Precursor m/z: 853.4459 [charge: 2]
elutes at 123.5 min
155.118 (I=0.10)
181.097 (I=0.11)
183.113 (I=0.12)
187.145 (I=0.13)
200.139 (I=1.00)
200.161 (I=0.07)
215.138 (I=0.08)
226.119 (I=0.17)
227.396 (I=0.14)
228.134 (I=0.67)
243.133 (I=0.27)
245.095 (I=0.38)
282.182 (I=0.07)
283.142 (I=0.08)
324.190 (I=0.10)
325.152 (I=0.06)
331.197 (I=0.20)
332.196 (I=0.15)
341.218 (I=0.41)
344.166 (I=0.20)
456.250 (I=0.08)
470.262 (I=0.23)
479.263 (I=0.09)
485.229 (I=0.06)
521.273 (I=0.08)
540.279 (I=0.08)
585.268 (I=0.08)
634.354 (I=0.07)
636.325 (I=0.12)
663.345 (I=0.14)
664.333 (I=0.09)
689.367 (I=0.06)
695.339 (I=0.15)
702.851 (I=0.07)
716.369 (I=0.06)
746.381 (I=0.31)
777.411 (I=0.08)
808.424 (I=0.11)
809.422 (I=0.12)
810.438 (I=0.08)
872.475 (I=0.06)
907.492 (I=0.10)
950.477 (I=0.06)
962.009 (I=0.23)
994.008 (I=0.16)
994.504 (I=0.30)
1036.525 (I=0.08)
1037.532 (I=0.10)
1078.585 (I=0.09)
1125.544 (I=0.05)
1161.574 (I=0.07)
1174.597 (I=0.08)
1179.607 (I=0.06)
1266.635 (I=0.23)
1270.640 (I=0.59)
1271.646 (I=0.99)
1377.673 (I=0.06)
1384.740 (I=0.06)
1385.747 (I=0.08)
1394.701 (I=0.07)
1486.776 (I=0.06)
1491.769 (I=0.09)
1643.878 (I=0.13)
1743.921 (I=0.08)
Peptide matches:
1. TLPQGMTSLLAFDPSK - 90%
Formula: C76H124N18O24S; Calculated mass: 1704.8757 Da; Mass error: +0.9 ppm; Cleavages seen: 7 of 15; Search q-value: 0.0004; Taxon: Streptococcus pneumoniae; Observed mass: 1704.877 Da
Fragment assignments:
155.118 (I=0.10) unassigned
181.097 (I=0.11) unassigned
183.113 (I=0.12) unassigned
187.145 (I=0.13) a2+
200.139 (I=1.00) unassigned
200.161 (I=0.07) unassigned
215.138 (I=0.08) b2+
226.119 (I=0.17) unassigned
227.396 (I=0.14) unassigned
228.134 (I=0.67) unassigned
243.133 (I=0.27) unassigned
245.095 (I=0.38) unassigned
282.182 (I=0.07) unassigned
283.142 (I=0.08) unassigned
324.190 (I=0.10) unassigned
325.152 (I=0.06) unassigned
331.197 (I=0.20) y3+
332.196 (I=0.15) unassigned
341.218 (I=0.41) unassigned
344.166 (I=0.20) unassigned
456.250 (I=0.08) unassigned
470.262 (I=0.23) unassigned
479.263 (I=0.09) b5-H2O+
485.229 (I=0.06) unassigned
521.273 (I=0.08) unassigned
540.279 (I=0.08) unassigned
585.268 (I=0.08) unassigned
634.354 (I=0.07) unassigned
636.325 (I=0.12) unassigned
663.345 (I=0.14) unassigned
664.333 (I=0.09) y6+
689.367 (I=0.06) unassigned
695.339 (I=0.15) unassigned
702.851 (I=0.07) unassigned
716.369 (I=0.06) unassigned
746.381 (I=0.31) y14++
777.411 (I=0.08) y7+
808.424 (I=0.11) unassigned
809.422 (I=0.12) unassigned
810.438 (I=0.08) unassigned
872.475 (I=0.06) y8-H2O+
907.492 (I=0.10) unassigned
950.477 (I=0.06) unassigned
962.009 (I=0.23) unassigned
994.008 (I=0.16) unassigned
994.504 (I=0.30) unassigned
1036.525 (I=0.08) unassigned
1037.532 (I=0.10) unassigned
1078.585 (I=0.09) y10+
1125.544 (I=0.05) unassigned
1161.574 (I=0.07) unassigned
1174.597 (I=0.08) unassigned
1179.607 (I=0.06) unassigned
1266.635 (I=0.23) y12+
1270.640 (I=0.59) unassigned
1271.646 (I=0.99) unassigned
1377.673 (I=0.06) y13-NH3+
1384.740 (I=0.06) unassigned
1385.747 (I=0.08) unassigned
1394.701 (I=0.07) y13+
1486.776 (I=0.06) unassigned
1491.769 (I=0.09) y14+
1643.878 (I=0.13) unassigned
1743.921 (I=0.08) unassigned
Another precursor seems to contribute: NLIEVPM(+15.99)VGTTIPHEVLSEFGGAK/3 at m/z 852.11, with 228.134 b2+ | 332.196 y4+ | 341.218 b3+ | 470.262 b4+ | 695.339 y7+ | 808.424 y8+ | 907.492 y9+ | 1270.640 y12+

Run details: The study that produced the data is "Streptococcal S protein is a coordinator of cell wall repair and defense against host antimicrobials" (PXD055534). Derived from Streptococcus pneumoniae D39. Sample details: strain: D39; material: cell lysate; medium: C+Y medium; time: exponential phase (OD600 0.2); extract: GFP-Trap pull-down. The digesting enzyme was trypsin. Instrument used: Orbitrap Exploris 480.